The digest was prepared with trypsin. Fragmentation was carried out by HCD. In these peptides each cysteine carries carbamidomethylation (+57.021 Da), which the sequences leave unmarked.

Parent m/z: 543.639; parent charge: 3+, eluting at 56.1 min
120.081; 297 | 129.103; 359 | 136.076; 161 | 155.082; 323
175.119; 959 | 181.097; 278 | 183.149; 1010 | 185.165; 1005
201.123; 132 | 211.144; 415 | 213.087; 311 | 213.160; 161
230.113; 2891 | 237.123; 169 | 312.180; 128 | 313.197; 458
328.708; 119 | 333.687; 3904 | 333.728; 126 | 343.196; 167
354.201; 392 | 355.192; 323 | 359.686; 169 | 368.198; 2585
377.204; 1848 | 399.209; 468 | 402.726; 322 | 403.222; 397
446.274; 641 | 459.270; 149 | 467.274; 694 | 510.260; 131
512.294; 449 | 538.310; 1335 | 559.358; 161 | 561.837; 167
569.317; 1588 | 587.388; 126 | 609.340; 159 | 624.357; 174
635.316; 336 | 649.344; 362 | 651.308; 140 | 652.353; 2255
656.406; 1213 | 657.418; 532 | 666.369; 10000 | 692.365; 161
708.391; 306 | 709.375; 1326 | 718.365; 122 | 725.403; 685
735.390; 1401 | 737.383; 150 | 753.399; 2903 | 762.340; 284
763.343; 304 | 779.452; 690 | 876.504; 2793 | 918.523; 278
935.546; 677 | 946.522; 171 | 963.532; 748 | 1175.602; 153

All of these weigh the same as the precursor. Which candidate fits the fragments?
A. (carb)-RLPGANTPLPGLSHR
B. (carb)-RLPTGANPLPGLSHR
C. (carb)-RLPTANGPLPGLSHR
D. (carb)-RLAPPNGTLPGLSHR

A, (carb)-RLPGANTPLPGLSHR.

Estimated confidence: secure, 99%
Ions assigned:
| m/z | ion |
|---|---|
| 155.082 | int(PG) |
| 175.119 | y1 |
| 183.149 | int(LP-28) |
| 201.123 | int(LS) |
| 211.144 | int(LP) |
| 312.180 | y2 |
| 313.197 | b2 |
| 333.687 | y6^2 |
| 368.198 | b7-18^2 |
| 377.204 | b7^2 |
| 399.209 | y3 |
| 467.274 | b4 |
| 512.294 | y4 |
| 538.310 | b5 |
| 569.317 | y5 |
| 624.357 | a6 |
| 649.344 | y6-17 |
| 652.353 | b6 |
| 666.369 | y6 |
| 725.403 | a7 |
| 735.390 | b7-18 |
| 753.399 | b7 |
| 779.452 | y7 |
| 876.504 | y8 |
| 935.546 | a9 |
| 963.532 | b9 |